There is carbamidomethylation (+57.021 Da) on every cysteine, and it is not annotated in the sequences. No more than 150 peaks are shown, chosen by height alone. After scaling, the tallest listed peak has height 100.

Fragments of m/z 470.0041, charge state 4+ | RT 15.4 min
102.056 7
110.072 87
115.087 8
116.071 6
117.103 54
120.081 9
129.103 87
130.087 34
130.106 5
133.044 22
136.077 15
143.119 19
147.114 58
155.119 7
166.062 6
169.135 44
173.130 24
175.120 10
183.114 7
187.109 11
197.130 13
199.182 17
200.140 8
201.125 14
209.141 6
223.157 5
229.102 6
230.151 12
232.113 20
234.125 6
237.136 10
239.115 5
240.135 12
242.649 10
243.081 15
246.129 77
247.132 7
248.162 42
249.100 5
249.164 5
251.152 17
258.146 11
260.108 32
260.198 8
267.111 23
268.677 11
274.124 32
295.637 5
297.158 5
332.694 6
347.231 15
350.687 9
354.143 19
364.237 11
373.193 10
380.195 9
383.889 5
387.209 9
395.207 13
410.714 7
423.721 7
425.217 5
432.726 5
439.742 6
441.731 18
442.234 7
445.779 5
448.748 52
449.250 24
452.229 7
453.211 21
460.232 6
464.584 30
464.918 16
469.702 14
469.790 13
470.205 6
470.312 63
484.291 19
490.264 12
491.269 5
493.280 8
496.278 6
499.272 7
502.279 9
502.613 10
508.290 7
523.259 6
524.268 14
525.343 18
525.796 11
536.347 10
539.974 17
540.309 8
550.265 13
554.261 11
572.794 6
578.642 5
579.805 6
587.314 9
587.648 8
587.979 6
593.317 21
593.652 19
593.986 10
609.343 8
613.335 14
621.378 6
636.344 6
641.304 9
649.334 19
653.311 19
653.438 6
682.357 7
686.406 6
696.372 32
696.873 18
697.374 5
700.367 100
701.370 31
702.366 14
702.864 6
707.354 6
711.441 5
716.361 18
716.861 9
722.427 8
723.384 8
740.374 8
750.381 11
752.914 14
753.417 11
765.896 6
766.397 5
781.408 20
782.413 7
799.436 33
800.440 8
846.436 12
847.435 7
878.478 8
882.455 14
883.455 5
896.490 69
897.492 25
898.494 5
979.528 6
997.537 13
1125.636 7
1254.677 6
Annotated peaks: imm E = 102.056; imm H = 110.072; y2-NH3++ = 116.071; y1-H2O = 129.103; y1-NH3 = 130.087; y1-H2O M+1 = 130.106; imm C(cam) = 133.044; y1 = 147.114; internal PV-CO = 169.135; internal VT-CO = 173.130; internal VT-H2O = 183.114; internal VS = 187.109; internal PV = 197.130; internal VT = 201.125; internal HV-CO = 209.141; internal LH-CO = 223.157; y2-H2O = 230.151; a2 = 232.113; y6+++ = 234.125; internal HV = 237.136; internal HE-CO = 239.115; internal EK-H2O = 240.135; y4++ = 242.649; internal CL-CO = 246.129; internal CL-CO M+1 = 247.132; y2 = 248.162; internal HE-H2O = 249.100; y2 M+1 = 249.164; internal LH = 251.152; internal EK = 258.146; b2 = 260.108; internal HE = 267.111; internal CL = 274.124; y3 = 347.231; y6++ = 350.687; internal SEH = 354.143; internal LLH = 364.237; b3 = 373.193; internal LHE = 380.195; internal CLL = 387.209; internal HEK = 395.207; y8-H2O++ = 439.742; y8++ = 448.748; y8++ M+1 = 449.250; internal VSEH = 453.211; y12+++ = 464.584; y12+++ M+1 = 464.918; y4 = 484.291; y9-H2O++ = 490.264; internal LLHE = 493.280; y9++ = 499.272; y13+++ = 502.279; y13+++ M+1 = 502.613; internal LHEK = 508.290; internal CLLH = 524.268; y14+++ = 539.974; y14+++ M+1 = 540.309; internal PVSEH = 550.265; y15+++ = 593.317; y15+++ M+1 = 593.652; y15+++ M+2 = 593.986; y5 = 613.335; internal PVSEHV = 649.334; y6-H2O = 682.357; y12++ = 696.372; y12++ M+1 = 696.873; y12++ M+2 = 697.374; y6 = 700.367; y6 M+1 = 701.370; y13++ = 752.914; y13++ M+1 = 753.417; b13++ = 765.896; b13++ M+1 = 766.397; y7 = 799.436; y7 M+1 = 800.440; y8-H2O = 878.478; y8 = 896.490; y8 M+1 = 897.492; y8 M+2 = 898.494; y9-H2O = 979.528; y9 = 997.537; y10 = 1125.636; y11 = 1254.677
Suggested sequence: VCLLHEKTPVSEHVTK (prob. 99%)
Chemical formula: C82H137N23O25S | Calculated mass: 1875.9877 Da | Precursor mass error: -0.2 ppm | Cleavages seen: 15 of 15 | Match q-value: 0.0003 | From protein: Albumin (Alb, P07724) | Species: Mus musculus | Residues whose order the peaks leave open: none

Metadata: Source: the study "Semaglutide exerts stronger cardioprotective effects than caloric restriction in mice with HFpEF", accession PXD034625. The sample material stems from Mus musculus. Sample conditions: material: blood plasma. The enzyme used for digestion was trypsin. The method of fragmentation was HCD.